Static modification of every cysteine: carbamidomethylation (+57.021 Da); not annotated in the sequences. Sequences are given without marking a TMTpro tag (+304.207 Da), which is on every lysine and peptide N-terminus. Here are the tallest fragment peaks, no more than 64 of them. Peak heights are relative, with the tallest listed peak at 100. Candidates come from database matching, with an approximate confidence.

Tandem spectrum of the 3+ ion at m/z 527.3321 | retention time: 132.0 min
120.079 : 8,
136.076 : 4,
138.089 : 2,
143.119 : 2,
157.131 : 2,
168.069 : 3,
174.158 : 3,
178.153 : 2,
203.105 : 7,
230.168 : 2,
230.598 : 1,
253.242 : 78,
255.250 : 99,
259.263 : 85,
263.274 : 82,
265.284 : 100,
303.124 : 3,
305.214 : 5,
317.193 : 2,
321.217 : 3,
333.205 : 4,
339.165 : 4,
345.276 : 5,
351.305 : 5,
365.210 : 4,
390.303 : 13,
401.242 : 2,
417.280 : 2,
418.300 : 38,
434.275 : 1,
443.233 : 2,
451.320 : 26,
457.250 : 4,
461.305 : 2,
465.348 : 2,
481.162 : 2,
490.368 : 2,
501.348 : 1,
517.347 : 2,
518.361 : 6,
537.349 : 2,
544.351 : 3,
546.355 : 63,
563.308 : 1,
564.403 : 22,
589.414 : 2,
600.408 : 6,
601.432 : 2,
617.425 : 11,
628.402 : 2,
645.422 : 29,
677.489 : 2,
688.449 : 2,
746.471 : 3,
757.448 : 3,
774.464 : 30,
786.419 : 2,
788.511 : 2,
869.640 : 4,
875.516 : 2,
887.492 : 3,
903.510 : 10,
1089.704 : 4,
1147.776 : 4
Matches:
- LQVEELLK | about even
- LQVEEILK | about even
These differ only by I and L, which have the same mass.
Neutral mass: 1578.974 Da
What each peak is under the best match: b2 546.36, b1 418.30, b4 774.46, b3 645.42, y1 451.32, y2 564.40, a1 390.30, a3 617.43, b5 903.51, a2 518.36, cleaved tag 305.21, a4 746.47, b4-NH3 757.45, y4-H2O 788.51, y3 677.49, a5 875.52, b3-NH3 628.40

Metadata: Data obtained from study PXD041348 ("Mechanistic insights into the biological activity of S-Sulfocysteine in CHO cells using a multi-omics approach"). The origin of the sample is Cricetulus griseus. The sample: run type: fraction series; strain: CHO-K1 GS; material: cells; extract: tryptic peptides, high pH reversed-phase fraction; fraction: fraction 3. The peptides result from digestion with trypsin. Recorded on timsTOF Pro.